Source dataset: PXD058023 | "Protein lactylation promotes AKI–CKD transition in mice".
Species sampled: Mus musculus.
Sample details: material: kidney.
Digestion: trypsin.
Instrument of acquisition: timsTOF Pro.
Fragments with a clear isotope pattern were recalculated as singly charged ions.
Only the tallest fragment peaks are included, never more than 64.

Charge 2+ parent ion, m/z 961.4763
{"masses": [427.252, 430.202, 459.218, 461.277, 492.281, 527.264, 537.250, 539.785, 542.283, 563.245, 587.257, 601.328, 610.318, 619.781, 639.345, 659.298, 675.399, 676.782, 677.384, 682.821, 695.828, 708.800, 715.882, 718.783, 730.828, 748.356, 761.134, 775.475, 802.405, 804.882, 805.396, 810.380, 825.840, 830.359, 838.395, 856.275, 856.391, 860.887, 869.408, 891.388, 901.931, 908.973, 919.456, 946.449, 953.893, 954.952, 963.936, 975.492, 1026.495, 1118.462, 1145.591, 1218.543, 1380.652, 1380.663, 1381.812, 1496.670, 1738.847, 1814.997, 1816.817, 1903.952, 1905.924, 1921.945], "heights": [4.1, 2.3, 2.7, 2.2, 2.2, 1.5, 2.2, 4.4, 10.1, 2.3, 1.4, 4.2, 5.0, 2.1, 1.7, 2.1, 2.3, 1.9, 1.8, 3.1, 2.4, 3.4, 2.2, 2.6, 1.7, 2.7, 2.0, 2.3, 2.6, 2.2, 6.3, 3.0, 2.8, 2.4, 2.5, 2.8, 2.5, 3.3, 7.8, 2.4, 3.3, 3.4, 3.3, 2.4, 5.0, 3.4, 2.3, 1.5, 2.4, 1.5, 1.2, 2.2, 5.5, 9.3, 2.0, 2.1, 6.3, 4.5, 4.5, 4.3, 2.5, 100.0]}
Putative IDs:
  ALELDPDNDTYK(hib)SNLK, less likely
  ALELDPDNDTYKSNLK(hib), less likely
The site of the modification is ambiguous.
Measured neutral mass: 1920.938 Da
Fragment annotation (best match):
ion	m/z
b4	427.252
y4	461.277
b5	542.283
b6	639.345
y5	675.399
y12++	748.356
y13++	804.882
y14-NH3++	860.887
y14++	869.408
y11	1380.663
parent	1921.945